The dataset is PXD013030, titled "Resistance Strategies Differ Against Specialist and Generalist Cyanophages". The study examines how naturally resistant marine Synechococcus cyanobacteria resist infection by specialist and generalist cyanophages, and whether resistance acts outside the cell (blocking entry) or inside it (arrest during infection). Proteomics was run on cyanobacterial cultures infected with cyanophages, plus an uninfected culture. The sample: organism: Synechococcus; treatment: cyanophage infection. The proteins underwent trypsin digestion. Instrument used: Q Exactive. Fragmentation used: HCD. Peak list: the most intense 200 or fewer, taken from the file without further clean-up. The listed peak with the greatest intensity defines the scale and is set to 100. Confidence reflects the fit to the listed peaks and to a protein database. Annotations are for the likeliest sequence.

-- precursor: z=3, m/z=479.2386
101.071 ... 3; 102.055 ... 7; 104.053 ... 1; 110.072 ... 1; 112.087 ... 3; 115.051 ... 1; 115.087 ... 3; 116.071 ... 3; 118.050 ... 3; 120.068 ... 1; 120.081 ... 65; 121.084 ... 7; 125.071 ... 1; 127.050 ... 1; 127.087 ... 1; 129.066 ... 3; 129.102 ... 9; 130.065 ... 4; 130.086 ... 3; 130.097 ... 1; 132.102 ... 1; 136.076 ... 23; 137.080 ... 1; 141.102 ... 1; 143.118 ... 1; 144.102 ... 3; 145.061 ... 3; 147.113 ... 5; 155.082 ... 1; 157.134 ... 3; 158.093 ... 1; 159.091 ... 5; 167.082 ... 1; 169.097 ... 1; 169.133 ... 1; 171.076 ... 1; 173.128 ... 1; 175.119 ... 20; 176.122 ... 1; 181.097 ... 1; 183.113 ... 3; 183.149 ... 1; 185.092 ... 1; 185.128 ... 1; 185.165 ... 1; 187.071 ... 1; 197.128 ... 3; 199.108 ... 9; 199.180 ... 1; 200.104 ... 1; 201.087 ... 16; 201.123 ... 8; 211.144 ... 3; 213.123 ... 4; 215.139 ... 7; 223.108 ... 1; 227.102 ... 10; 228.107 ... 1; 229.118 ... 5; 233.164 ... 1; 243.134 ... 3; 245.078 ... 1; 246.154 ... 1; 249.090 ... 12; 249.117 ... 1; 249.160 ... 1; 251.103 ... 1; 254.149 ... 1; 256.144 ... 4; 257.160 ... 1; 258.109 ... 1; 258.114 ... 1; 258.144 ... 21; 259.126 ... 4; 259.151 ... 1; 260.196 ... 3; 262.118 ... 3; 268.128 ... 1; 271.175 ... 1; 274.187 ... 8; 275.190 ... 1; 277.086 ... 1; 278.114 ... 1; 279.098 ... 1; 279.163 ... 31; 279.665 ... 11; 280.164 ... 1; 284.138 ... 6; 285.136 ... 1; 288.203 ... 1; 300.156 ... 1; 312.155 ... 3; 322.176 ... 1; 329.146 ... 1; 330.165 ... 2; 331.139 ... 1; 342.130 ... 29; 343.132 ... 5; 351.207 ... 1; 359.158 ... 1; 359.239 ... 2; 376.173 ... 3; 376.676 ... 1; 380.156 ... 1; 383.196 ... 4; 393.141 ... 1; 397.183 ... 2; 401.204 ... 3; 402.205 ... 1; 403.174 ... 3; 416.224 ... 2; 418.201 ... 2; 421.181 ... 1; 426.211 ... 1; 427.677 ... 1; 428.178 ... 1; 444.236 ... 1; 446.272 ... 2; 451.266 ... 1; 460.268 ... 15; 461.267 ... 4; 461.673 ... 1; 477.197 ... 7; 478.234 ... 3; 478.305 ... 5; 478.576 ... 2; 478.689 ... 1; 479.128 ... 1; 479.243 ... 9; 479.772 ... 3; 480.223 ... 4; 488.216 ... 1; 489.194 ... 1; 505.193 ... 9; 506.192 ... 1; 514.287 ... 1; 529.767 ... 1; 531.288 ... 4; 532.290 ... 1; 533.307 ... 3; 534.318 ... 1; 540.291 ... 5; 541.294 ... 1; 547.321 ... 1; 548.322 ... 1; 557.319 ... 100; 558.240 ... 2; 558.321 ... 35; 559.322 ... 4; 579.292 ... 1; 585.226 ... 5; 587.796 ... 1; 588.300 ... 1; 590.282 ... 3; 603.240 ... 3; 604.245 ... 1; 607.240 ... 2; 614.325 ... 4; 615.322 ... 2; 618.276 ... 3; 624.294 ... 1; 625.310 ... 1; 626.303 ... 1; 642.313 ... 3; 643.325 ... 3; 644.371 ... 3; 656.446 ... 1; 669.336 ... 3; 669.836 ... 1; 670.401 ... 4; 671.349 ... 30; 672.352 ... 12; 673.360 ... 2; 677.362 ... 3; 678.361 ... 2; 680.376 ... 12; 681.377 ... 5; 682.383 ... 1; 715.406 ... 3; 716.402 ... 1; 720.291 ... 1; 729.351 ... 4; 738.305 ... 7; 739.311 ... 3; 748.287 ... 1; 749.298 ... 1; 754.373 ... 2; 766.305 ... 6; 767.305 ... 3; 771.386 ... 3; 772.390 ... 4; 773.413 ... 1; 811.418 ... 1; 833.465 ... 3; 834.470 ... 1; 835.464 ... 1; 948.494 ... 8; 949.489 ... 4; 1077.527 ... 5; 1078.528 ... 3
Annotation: 175.119: y1 +R, 274.187: y2 +V, 460.268: y3 +W, 557.319: y4 +P, 279.163: y4 2+, 670.401: y5 +L, 833.465: y6 +Y, 948.494: y7 +D, 1077.527: y8 +Q(deam), 587.796: y9 2+ +P, 115.051: b2 +GG, 262.118: b3 +F, 488.216: b5 +PQ(deam), 603.240: b6 +D, 766.305: b7 +Y, 158.093: y1-NH3, 257.160: y2-NH3, 540.291: y4-NH3, 585.226: b6-H2O, 748.287: b7-H2O, 738.305: a7, 183.149: internal-LP-CO, 199.108: internal-PQ(deam)-CO, 211.144: internal-LP, 227.102: internal-PQ(deam), 245.078: internal-Q(deam)D, 251.103: internal-DY-CO, 256.144: internal-PW-CO, 279.098: internal-DY, 284.138: internal-PW, 342.130: internal-PQ(deam)D, 489.194: internal-FPQ(deam)D, 505.193: internal-PQ(deam)DY, 618.276: internal-PQ(deam)DYL, 112.087: imm R-NH3, 120.081: imm F, 136.076: imm Y, 159.091: imm W, 121.084: imm F 13C, 137.080: imm Y 13C, 176.122: y1 13C, 228.107: internal-PQ(deam) 13C, 275.190: y2 13C, 279.665: y4 2+ 13C, 280.164: y4 2+ 13C2, 343.132: internal-PQ(deam)D 13C, 461.267: y3 13C, 506.192: internal-PQ(deam)DY 13C, 541.294: y4-NH3 13C, 558.321: y4 13C, 559.322: y4 13C2, 588.300: y9 2+ 13C, 604.245: b6 13C, 739.311: a7 13C, 767.305: b7 13C, 834.470: y6 13C, 949.489: y7 13C, 1078.528: y8 13C
Assignment: GGFPQ(deam)DYLPWVR
Match confidence: 98%
Alternative assignments: none found
PTMs: deamidation on Q5
Monoisotopic mass: 1434.6932 Da
Precursor error: +0.5 ppm
Share of listed intensity explained: 56%
Cleavages seen: 10 of 11
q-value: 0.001
Precursor neutral mass: 1434.694 Da